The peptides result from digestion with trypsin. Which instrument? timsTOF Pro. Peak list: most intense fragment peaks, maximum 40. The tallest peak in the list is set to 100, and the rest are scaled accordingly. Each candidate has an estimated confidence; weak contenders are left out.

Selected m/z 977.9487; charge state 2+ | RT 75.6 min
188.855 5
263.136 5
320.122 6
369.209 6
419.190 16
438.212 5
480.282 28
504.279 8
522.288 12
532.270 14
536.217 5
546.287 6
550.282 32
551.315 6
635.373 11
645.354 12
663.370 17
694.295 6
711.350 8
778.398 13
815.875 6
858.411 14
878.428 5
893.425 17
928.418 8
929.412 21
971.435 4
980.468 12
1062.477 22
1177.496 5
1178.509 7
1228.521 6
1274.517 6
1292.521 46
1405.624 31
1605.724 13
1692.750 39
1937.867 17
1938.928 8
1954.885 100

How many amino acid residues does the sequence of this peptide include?
A total of 17 residues.

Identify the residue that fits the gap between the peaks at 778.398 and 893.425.
gap=115.027; residue=aspartate (D); residue mass=115.027

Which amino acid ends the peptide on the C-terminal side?
K, lysine.

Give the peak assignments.
y4+: 480.282
y5+ +A: 551.315
y6+ +C(+57.02): 711.350
y7+ +F: 858.411
y9+ +GM(+15.99): 1062.477
y10+ +D: 1177.496
y11+ +D: 1292.521
y12+ +L: 1405.624
y14+ +SL: 1605.724
y15+ +S: 1692.750
y16++ +Y: 928.418
b2+ +VY: 263.136
b5+ +SSL: 550.282
b6+ +L: 663.370
b7+ +D: 778.398
b8+ +D: 893.425
y11-CH4SO+: 1228.521
y11-H2O+: 1274.517
y12-H2O++: 694.295
b4-H2O+: 419.190
b5-H2O+: 532.270
b6-H2O+: 645.354
a5+: 522.288
a6+: 635.373
precursor+: 1954.885
y10+ 13C: 1178.509

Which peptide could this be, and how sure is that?
VYSSLLDDGM(+15.99)FC(+57.02)AGYLK [near certain]

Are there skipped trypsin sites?
No missed cleavages.

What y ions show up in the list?
y4, y5, y6, y7, y9, y10, y11, y12, y14, y15 and y16.